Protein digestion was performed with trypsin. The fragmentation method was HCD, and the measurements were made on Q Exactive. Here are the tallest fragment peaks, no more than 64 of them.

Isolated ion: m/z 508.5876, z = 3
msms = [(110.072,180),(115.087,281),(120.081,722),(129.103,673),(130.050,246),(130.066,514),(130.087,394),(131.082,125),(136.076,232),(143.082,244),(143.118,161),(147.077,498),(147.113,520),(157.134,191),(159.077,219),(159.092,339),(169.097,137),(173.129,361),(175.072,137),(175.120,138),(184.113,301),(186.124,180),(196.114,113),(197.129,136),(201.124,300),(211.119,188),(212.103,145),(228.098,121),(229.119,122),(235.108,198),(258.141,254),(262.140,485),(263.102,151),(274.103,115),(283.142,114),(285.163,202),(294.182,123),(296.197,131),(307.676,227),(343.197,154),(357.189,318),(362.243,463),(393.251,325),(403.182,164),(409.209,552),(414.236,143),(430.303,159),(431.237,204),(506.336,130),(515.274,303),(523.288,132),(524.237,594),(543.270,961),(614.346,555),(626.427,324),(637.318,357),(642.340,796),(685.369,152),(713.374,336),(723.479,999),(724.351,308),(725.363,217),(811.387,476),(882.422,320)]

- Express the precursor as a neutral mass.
  By the relation M = (m/z − 1.00728) × 3, M is 1522.741 Da.

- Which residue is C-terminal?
  It is lysine (K).

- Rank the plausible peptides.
  AREWVASSLDFDK
Reliability: confident
Lower-ranked matches: none

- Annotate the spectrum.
  120.081 F immonium; 129.103 y1-H2O; 130.087 y1-NH3; 147.113 y1; 159.092 W immonium; 211.119 b2-NH3; 262.140 y2; 357.189 b3; 403.182 internal SSLD; 409.209 y3; 515.274 a4; 524.237 y4; 543.270 b4; 614.346 a5; 637.318 y5; 642.340 b5; 713.374 b6; 724.351 y6; 811.387 y7; 882.422 y8
Probable second peptide in the scan: AASALSSNVPPVVLAK (3+, m/z 508.63): 143.082 b2; 414.236 b5; 430.303 y4; 626.427 y6; 723.479 y7